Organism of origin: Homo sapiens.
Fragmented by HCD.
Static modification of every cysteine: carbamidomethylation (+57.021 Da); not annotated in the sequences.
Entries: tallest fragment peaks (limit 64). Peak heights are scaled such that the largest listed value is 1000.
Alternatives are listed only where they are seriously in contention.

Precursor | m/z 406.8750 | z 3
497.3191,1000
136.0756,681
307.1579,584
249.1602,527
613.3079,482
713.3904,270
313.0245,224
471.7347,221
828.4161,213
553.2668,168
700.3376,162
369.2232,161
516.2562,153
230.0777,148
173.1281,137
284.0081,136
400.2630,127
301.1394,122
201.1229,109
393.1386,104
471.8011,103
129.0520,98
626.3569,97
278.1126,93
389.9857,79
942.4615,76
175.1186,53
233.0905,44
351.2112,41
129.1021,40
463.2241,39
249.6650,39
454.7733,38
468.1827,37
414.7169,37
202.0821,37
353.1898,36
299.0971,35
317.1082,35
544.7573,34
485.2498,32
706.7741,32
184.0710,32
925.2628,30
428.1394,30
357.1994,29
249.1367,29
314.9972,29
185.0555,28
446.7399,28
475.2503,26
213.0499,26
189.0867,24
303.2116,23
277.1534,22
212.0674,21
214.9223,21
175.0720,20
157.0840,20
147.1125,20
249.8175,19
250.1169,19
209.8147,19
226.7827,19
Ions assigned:
129.10: y1-H2O
136.08: Y immonium
147.11: y1
202.08: int ND-CO
230.08: int ND
249.16: y4 2+
250.12: int YN-CO
277.15: b2
278.11: int YN
299.10: int NDS-H2O
303.21: y2
317.11: int NDS
351.21: int PPR
357.20: y6 2+
393.14: int YND
400.26: y3
414.72: y7 2+
463.22: y8-NH3 2+
471.73: y8 2+
497.32: y4
544.76: y9-NH3 2+
553.27: y9 2+
626.36: y5
713.39: y6
828.42: y7
942.46: y8
Proposed sequence: LYNDSEPPRK
Confidence: firm, 99%
Matched intensity: 56%
Source protein: SAGA-associated factor 29 (SGF29, Q96ES7)
Location: 103-112